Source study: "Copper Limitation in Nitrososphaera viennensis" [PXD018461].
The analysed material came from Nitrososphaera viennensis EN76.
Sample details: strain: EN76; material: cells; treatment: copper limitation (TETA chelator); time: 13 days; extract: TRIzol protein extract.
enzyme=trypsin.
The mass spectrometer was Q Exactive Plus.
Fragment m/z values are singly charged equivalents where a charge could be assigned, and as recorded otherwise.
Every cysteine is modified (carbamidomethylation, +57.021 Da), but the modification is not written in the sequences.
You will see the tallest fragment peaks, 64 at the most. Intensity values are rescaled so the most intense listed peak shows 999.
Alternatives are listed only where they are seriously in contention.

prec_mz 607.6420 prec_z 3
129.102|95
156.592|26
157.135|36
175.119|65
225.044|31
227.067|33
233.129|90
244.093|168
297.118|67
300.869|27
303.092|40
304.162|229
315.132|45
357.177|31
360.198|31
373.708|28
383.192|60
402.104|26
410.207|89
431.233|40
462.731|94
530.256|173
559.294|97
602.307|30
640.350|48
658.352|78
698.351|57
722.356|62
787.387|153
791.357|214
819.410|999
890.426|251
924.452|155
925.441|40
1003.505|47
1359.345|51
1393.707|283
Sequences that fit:
1. QDAIDQLLHEKPEER	firm
Modifications: none; Molecular formula: C77H125N23O28; Precursor error: -1.2 ppm; Share of listed intensity explained: 41%; Cleavages seen: 9 of 14; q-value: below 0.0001; Protein match: Rad50/SbcC-type AAA domain-containing protein (NVIE_009080, A0A060HHU9); Position in protein: 151-165; Organism: Nitrososphaera viennensis; Observed mass: 1819.904 Da
Ion assignments:
175.119	y1
227.067	b2-NH3
244.093	b2
297.118	b3-H2O
304.162	y2
315.132	b3
357.177	internal-IDQ
410.207	b4-H2O
462.731	y7²⁺
530.256	y4
658.352	y5
787.387	y6
924.452	y7
1393.707	y11